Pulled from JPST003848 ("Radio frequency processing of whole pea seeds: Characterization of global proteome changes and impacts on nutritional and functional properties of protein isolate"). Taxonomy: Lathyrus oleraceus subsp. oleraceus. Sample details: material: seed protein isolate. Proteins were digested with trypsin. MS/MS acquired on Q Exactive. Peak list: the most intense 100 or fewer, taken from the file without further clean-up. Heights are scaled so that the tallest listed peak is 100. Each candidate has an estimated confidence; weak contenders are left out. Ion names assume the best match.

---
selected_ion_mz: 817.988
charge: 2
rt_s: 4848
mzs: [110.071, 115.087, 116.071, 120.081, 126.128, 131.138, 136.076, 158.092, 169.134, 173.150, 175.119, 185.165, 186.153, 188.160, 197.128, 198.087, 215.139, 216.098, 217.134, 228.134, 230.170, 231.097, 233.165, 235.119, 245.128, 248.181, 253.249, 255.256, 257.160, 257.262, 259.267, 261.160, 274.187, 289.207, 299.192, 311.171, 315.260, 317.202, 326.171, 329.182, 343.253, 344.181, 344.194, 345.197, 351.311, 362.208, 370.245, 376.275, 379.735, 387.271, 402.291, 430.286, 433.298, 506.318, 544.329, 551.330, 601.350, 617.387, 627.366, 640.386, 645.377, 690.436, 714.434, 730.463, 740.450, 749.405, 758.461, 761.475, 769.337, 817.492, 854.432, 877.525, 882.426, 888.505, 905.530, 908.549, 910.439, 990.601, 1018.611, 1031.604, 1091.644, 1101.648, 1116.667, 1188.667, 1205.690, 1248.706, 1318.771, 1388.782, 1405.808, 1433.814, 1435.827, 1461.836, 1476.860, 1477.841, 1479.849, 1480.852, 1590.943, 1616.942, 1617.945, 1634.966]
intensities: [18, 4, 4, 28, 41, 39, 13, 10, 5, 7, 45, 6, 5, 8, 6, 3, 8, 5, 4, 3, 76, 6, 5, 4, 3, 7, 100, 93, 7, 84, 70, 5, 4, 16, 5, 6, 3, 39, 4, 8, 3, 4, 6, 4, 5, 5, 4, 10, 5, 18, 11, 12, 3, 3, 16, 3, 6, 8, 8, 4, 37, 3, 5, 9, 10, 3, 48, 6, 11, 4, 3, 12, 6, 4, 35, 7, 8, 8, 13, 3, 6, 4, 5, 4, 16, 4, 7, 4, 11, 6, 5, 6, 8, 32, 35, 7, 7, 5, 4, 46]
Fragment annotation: 230.170 [whole tag], 758.461 [b5+], 1634.966 [prec+], 175.119 [y1+], 126.128 [reporter ion], 317.202 [b1+], 131.138 [reporter ion], 645.377 [b4+], 905.530 [b6+], 120.081 [immonium F], 387.271 [y3+], 1205.690 [y10+], 544.329 [b3+], 289.207 [a1+], 1018.611 [b7+], 430.286 [b2+], 402.291 [a2+], 158.092 [y1-NH3+], 740.450 [b5-H2O+], 730.463 [a5+], 329.182 [INT internal], 990.601 [y8+], 627.366 [b4-H2O+], 257.160 [y2-NH3+], 1318.771 [y11+], 311.171 [INT-H2O internal], 344.194 [TLF-H2O internal], 1091.644 [y9+], 362.208 [TLF internal], 1188.667 [y10-NH3+], 344.181 [LTE internal], 1101.648 [b8-H2O+], 370.245 [y3-NH3+], 888.505 [b6-NH3+], 326.171 [LTE-H2O internal], 1248.706 [b9+], 274.187 [y2+]
Best candidate: (tmt)-SINTLFLTELVR 99%
Modifications: a TMT 6/10/11-plex tag on the N-terminus; Calculated mass: 1633.9606 Da; Explained intensity: 47%; Organism: Pisum sativum; Observed mass: 1633.961 Da; Order not shown by the fragments: T8-E9